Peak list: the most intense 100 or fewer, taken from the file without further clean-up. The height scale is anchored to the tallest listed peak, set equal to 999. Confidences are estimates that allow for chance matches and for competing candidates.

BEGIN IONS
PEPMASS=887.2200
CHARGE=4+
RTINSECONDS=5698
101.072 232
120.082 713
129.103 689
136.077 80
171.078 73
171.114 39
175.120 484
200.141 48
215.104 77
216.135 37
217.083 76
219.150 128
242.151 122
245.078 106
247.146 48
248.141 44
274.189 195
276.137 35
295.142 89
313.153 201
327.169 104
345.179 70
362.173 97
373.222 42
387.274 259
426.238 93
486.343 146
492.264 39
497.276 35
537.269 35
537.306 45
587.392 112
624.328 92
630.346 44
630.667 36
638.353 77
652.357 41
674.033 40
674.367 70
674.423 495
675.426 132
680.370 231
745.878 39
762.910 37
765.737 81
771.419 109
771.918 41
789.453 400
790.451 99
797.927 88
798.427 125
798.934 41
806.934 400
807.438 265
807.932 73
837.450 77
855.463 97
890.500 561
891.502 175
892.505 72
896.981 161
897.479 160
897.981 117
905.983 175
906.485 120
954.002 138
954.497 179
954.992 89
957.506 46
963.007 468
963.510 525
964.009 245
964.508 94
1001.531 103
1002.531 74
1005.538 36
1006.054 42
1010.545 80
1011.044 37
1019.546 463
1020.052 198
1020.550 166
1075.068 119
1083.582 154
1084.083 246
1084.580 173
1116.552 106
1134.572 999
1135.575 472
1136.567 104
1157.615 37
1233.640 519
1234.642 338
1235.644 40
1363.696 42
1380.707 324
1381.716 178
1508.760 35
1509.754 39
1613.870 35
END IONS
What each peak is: 101.072 = Imm-Q, 120.082 = Imm-F, 175.120 = y1, 215.104 = internal-VN(deam), 216.135 = internal-SK, 217.083 = b2, 219.150 = internal-FV-CO, 242.151 = internal-LQ, 245.078 = internal-N(deam)E, 247.146 = internal-FV, 248.141 = internal-QF-CO, 274.189 = y2, 276.137 = internal-QF, 295.142 = internal-PTN-H2O, 313.153 = internal-PTN, 327.169 = b3-H2O, 345.179 = b3, 362.173 = internal-FVN(deam), 387.274 = y3, 426.238 = internal-PTNL, 486.343 = y4, 492.264 = b9++, 537.306 = b5-H2O, 587.392 = y5, 638.353 = b6-H2O, 674.423 = y6, 675.426 = y6 iso1, 745.878 = y13-H2O++, 762.910 = b14-NH3++, 771.419 = b14++, 771.918 = b14++ iso1, 789.453 = y7, 790.451 = y7 iso1, 797.927 = b15-H2O++, 798.427 = b15-NH3++, 798.934 = b15-NH3++ iso1, 806.934 = b15++, 807.438 = b15++ iso1, 837.450 = b8-H2O, 855.463 = b8, 890.500 = y8, 891.502 = y8 iso1, 892.505 = y8 iso2, 896.981 = b17-H2O++, 897.479 = b17-H2O++ iso1, 897.981 = b17-H2O++ iso2, 905.983 = b17++, 906.485 = b17++ iso1, 954.002 = b18-H2O++, 954.497 = b18-NH3++, 954.992 = b18-NH3++ iso1, 963.007 = b18++, 963.510 = b18++ iso1, 964.009 = b18++ iso2, 964.508 = b18++ iso3, 1001.531 = y9-H2O, 1002.531 = y9-H2O iso1, 1010.545 = b19-H2O++, 1011.044 = b19-H2O++ iso1, 1019.546 = y9, 1020.550 = y9 iso1, 1075.068 = b20-NH3++, 1083.582 = b20++, 1084.083 = b20++ iso1, 1084.580 = b20++ iso2, 1116.552 = y10-H2O, 1134.572 = y10, 1135.575 = y10 iso1, 1233.640 = y11, 1234.642 = y11 iso1, 1235.644 = y11 iso2, 1380.707 = y12, 1381.716 = y12 iso1, 1508.760 = y13, 1509.754 = y13 iso1
Sequence: ESKPLTAQQTTKLDAPTNLQFVN(deam)ETDSTVLVR
Confidence: firm, 99%
Elemental formula: C153H253N41O55; Protein match: Fibronectin (FN1, P02751); Organism: Homo sapiens; Precursor neutral mass: 3544.851 Da

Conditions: The origin of the sample is Homo sapiens. Sample details: material: cell-derived extracellular matrix. The digesting enzyme was trypsin. Fragmented by HCD.